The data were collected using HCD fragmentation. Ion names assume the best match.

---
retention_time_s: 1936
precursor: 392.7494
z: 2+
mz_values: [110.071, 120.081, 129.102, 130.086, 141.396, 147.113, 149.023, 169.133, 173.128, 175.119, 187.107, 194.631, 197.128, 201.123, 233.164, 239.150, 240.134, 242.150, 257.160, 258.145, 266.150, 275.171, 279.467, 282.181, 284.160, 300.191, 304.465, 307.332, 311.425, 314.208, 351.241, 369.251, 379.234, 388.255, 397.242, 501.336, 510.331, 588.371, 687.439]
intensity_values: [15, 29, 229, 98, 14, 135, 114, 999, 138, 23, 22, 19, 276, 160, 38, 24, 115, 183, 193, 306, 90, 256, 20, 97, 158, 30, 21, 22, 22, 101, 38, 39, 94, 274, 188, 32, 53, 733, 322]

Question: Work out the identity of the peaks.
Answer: 147.113 -> y1+ | 275.171 -> y2+ | 388.255 -> y3+ | 501.336 -> y4+ | 588.371 -> y5+ | 687.439 -> y6+ | 197.128 -> b2+ | 284.160 -> b3+ | 397.242 -> b4+ | 510.331 -> b5+ | 129.102 -> y1-H2O+ | 130.086 -> y1-NH3+ | 257.160 -> y2-H2O+ | 258.145 -> y2-NH3+ | 266.150 -> b3-H2O+ | 379.234 -> b4-H2O+ | 169.133 -> a2+ | 369.251 -> a4+ | 173.128 -> internal SI-CO | 187.107 -> internal VS | 201.123 -> internal SI | 242.150 -> internal IQ | 282.181 -> internal VSI-H2O | 300.191 -> internal VSI | 314.208 -> internal SII

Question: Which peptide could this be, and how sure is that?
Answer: PVSIIQK, 99%